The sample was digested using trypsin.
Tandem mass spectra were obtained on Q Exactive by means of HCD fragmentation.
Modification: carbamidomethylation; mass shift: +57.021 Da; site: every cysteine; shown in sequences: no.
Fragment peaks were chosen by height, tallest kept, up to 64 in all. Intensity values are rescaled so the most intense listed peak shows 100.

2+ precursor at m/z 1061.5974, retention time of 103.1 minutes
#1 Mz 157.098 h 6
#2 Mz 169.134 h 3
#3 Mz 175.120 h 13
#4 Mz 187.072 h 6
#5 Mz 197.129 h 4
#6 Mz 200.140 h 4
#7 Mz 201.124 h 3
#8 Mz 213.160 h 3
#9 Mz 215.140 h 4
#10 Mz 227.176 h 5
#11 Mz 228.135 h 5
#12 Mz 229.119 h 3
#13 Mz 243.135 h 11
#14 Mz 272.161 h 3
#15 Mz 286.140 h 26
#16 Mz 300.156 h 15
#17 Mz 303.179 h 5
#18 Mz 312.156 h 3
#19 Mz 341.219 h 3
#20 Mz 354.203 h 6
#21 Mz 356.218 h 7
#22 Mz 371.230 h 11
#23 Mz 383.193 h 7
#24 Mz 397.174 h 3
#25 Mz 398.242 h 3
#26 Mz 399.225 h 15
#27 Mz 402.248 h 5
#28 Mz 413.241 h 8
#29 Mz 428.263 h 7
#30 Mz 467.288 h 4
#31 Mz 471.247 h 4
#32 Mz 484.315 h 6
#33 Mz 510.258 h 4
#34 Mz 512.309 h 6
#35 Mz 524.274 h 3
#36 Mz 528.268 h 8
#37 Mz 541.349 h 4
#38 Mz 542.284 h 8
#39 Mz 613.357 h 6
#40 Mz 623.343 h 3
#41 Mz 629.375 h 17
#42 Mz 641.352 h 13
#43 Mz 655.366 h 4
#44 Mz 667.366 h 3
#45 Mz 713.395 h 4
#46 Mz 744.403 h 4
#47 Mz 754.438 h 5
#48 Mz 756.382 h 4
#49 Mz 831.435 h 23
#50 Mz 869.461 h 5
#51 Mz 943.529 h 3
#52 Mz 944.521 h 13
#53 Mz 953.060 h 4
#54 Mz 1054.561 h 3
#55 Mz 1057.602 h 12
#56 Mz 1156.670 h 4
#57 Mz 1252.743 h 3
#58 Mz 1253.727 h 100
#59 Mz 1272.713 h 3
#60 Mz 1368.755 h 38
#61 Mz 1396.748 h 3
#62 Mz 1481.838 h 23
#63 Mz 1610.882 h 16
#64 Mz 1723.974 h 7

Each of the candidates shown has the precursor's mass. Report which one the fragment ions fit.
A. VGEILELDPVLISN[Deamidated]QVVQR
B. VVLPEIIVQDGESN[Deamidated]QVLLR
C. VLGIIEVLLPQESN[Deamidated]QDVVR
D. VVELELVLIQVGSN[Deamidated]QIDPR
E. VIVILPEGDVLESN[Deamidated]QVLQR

Answer A: VGEILELDPVLISN[Deamidated]QVVQR. Totals of matched b and y ions: 21 for A, 1 for B, 2 for C, 1 for D and 3 for E.

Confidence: secure, 98%
Fragment annotation: y1 = 175.12 | y2 = 303.18 | y3 = 402.25 | y5 = 629.38 | y6 = 744.40 | y7 = 831.44 | y8 = 944.52 | y9 = 1057.60 | y10 = 1156.67 | y11 = 1253.73 | y12 = 1368.76 | y13 = 1481.84 | y14 = 1610.88 | y15 = 1723.97 | b2 = 157.10 | b3 = 286.14 | b4 = 399.23 | b5 = 512.31 | b6 = 641.35 | b7 = 754.44 | b8 = 869.46 | b6-H2O = 623.34 | a4 = 371.23 | a5 = 484.32 | a6 = 613.36 | int PV-CO = 169.13 | int GE = 187.07 | int PV = 197.13 | int QV-CO = 200.14 | int IS = 201.12 | int VL = 213.16 | int EI-CO = 215.14 | int IL = 227.18 | int QV = 228.14 | int LD = 229.12 | int EI = 243.14 | int GEI = 300.16 | int DPV = 312.16 | int EIL = 356.22 | int GEIL = 413.24 | int LELD = 471.25